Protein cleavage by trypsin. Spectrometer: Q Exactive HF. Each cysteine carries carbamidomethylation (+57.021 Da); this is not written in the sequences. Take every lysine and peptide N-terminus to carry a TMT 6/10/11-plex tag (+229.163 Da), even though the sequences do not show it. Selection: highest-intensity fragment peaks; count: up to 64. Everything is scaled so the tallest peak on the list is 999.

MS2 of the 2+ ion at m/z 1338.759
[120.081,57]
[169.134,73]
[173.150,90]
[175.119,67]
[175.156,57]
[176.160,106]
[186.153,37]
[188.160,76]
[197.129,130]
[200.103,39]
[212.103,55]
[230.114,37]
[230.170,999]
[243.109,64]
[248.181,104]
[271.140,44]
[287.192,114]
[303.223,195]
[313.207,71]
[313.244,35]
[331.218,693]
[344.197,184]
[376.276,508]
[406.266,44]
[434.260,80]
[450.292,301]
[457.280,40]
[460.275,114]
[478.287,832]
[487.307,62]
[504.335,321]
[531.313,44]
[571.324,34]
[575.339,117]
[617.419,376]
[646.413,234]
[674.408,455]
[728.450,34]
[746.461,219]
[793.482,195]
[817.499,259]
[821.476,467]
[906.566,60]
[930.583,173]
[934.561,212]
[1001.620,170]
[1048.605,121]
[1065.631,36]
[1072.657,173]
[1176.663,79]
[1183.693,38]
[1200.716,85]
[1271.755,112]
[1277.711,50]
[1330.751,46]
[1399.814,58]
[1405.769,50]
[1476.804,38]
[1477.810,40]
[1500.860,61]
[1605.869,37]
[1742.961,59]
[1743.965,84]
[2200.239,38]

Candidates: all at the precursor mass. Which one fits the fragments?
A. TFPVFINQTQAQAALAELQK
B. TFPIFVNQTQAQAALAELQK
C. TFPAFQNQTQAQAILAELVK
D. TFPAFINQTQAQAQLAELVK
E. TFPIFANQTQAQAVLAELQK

A fits best. Count the b and y ions that match: 24 for A, 22 for B, 5 for C, 4 for D and 9 for E.

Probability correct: 99%
Assignments: 376.276 (y(1)), 504.335 (y(2)), 617.419 (y(3)), 746.461 (y(4)), 817.499 (y(5)), 930.583 (y(6)), 1001.620 (y(7)), 1072.657 (y(8)), 1200.716 (y(9)), 1271.755 (y(10)), 1399.814 (y(11)), 1500.860 (y(12)), 1742.961 (y(14)), 331.218 (b(1)), 478.287 (b(2)), 575.339 (b(3)), 674.408 (b(4)), 821.476 (b(5)), 934.561 (b(6)), 1048.605 (b(7)), 1176.663 (b(8)), 1277.711 (b(9)), 1405.769 (b(10)), 1476.804 (b(11)), 487.307 (y(2)-NH3), 728.450 (y(4)-H2O), 1183.693 (y(9)-NH3), 460.275 (b(2)-H2O), 303.223 (a(1)), 450.292 (a(2)), 646.413 (a(4)), 793.482 (a(5)), 906.566 (a(6)), 169.134 (internal-PV-CO), 197.129 (internal-PV), 200.103 (internal-QA), 212.103 (internal-QT-H2O), 230.114 (internal-QT), 243.109 (internal-NQ), 271.140 (internal-AQA), 344.197 (internal-FPV), 457.280 (internal-PVFI), 571.324 (internal-PVFIN), 120.081 (imm(F)), 230.170 (whole tag), 1477.810 (b(11) isotope), 1743.965 (y(14) isotope)